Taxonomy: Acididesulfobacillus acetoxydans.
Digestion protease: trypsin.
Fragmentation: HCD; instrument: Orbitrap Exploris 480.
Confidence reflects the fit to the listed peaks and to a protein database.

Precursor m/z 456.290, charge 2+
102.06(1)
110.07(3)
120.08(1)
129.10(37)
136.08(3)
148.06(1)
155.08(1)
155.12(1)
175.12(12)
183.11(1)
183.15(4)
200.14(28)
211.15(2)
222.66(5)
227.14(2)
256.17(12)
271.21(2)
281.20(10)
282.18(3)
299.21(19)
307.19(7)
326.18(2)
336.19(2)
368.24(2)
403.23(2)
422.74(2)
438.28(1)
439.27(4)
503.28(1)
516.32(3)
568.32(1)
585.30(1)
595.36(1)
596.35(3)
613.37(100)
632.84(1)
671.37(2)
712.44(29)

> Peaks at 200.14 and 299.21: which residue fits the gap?
The match is valine (V): gap 99.07, residue mass 99.07.

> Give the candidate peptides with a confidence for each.
AKVPLLDR
ID confidence: confident, 99%

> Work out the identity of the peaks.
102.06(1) [?]
110.07(3) [?]
120.08(1) [?]
129.10(37) [?]
136.08(3) [?]
148.06(1) [?]
155.08(1) [?]
155.12(1) [?]
175.12(12) [y1]
183.11(1) [b2-NH3]
183.15(4) [int(PL-CO)]
200.14(28) [b2]
211.15(2) [int(PL)]
222.66(5) [?]
227.14(2) [?]
256.17(12) [?]
271.21(2) [a3]
281.20(10) [b3-H2O]
282.18(3) [b3-NH3]
299.21(19) [b3]
307.19(7) [y5++]
326.18(2) [?]
336.19(2) [?]
368.24(2) [?]
403.23(2) [y3]
422.74(2) [?]
438.28(1) [?]
439.27(4) [?]
503.28(1) [?]
516.32(3) [y4]
568.32(1) [?]
585.30(1) [?]
595.36(1) [y5-H2O]
596.35(3) [?]
613.37(100) [y5]
632.84(1) [?]
671.37(2) [?]
712.44(29) [y6]

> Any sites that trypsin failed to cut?
1: after K2.